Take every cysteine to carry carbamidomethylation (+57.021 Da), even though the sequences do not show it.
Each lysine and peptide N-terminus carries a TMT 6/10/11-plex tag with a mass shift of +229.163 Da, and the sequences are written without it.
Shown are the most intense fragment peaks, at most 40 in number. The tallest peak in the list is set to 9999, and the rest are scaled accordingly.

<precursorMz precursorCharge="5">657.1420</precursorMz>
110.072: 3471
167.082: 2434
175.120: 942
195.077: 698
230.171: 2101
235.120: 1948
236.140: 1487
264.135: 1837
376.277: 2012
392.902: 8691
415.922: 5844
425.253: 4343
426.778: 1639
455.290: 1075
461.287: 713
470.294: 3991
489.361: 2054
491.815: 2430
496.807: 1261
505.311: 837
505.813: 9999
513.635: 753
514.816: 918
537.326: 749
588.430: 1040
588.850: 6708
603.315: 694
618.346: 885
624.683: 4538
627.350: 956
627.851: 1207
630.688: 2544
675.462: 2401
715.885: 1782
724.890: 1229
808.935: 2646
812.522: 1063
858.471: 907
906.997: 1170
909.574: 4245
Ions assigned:
- 376.277: y1 +K
- 489.361: y2 +L
- 588.430: y3 +V
- 675.462: y4 +S
- 812.522: y5 +H
- 909.574: y6 +P
- 455.290: y6(2+)
- 426.778: b3(2+) +QKH
- 470.294: b4(2+) +S
- 505.813: b5(2+) +A
- 514.816: y7-H2O(2+)
- 715.885: y11-H3PO4(2+)
- 808.935: y13-H3PO4(2+)
- 858.471: y14-H3PO4(2+)
- 906.997: y15-H3PO4(2+)
- 461.287: b4-H2O(2+)
- 496.807: b5-H2O(2+)
- 588.850: b7-H3PO4(2+)
- 235.120: internal HP
- 110.072: imm(H)
- 230.171: cleaved tag
Rank 1: QKHSAPS[+79.9663]PPVSVGS[+79.9663]EEHPHSVLK, tentative, 55%; else QKHSAPS[+79.9663]PPVS[+79.9663]VGSEEHPHSVLK, tentative, 40%
Same sequence; the site is what is uncertain.
From protein: Purine-rich element-binding protein gamma (Purg, Q8R4E6); Taxon: Mus musculus

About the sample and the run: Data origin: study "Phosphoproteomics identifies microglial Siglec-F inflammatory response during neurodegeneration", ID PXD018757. Material from Mus musculus was analysed. Enzyme used for proteolysis: trypsin. The technique used to fragment the peptides was HCD.